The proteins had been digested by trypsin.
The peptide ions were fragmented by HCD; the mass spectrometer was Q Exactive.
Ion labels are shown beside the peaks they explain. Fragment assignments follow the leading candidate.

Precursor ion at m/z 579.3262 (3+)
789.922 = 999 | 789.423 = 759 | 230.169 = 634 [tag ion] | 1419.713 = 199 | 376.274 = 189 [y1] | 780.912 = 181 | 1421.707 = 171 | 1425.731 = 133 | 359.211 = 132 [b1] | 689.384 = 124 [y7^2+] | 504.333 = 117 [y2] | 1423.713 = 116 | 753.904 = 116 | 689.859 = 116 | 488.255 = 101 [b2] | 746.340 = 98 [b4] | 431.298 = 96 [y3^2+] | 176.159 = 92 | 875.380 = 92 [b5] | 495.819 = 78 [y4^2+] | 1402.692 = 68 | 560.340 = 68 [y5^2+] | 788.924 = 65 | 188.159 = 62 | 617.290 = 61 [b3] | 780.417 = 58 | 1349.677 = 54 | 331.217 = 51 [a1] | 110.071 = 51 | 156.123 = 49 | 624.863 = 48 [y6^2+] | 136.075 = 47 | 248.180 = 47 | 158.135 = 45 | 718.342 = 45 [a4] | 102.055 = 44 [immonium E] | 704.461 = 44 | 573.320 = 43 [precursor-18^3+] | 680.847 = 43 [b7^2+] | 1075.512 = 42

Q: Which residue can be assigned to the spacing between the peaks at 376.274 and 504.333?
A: The residue matching the gap of 128.059 is glutamine (Q), residue mass 128.059.

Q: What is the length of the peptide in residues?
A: Number of residues: 8.

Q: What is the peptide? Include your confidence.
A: (+229.16)-EEEEEK(+229.16)QK(+229.16) (99%)

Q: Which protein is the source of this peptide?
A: E3 ubiquitin-protein ligase makorin-3 (MKRN3, Q13064), residues 379 to 386 (other genes whose proteins hold it: 2).

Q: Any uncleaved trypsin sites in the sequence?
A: Missed cleavages: 1; C-terminal to K6.